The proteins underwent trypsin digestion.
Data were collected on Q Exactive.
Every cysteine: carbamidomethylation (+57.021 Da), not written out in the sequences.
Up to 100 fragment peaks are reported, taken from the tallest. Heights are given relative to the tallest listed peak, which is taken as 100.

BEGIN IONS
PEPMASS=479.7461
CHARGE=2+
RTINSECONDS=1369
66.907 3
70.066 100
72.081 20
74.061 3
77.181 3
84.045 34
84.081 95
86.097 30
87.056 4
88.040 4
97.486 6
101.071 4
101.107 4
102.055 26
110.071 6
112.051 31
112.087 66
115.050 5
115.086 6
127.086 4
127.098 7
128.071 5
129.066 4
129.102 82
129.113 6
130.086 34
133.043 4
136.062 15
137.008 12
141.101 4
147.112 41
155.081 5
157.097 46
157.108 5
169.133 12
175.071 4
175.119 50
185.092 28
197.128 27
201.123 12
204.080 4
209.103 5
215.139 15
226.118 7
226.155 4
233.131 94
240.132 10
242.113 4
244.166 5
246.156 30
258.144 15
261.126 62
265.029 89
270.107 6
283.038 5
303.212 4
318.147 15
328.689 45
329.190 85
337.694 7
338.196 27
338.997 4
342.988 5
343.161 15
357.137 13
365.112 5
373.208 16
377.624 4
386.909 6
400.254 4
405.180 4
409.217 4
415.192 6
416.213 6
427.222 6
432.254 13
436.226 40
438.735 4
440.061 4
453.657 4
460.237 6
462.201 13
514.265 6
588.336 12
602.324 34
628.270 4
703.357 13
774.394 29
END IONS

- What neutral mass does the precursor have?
  957.478 Da, from (m/z − 1.00728) × 2.

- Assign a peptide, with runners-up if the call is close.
  SPADKSPEK [99%]

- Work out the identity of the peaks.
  [(70.066, "immonium P"), (84.045, "immonium E-H2O"), (84.081, "immonium K-NH3"), (88.040, "immonium D"), (101.107, "immonium K"), (102.055, "immonium E"), (129.102, "y1-H2O"), (130.086, "y1-NH3"), (147.112, "y1"), (157.097, "a2"), (185.092, "b2"), (258.144, "y2-H2O"), (373.208, "y3"), (427.222, "y8-H2O++"), (436.226, "y8++"), (460.237, "y4"), (588.336, "y5"), (703.357, "y6"), (774.394, "y7")]

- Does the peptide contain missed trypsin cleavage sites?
  1 left uncut: after K5.

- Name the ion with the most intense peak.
  m/z 70.066 is labelled immonium P, which refers to the immonium ion of proline.

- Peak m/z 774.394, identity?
  It is y7 at m/z 774.394: the last 7 residues (ADKSPEK), charge 1+.

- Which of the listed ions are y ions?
  y1, y3, y4, y5, y6, y7 and y8.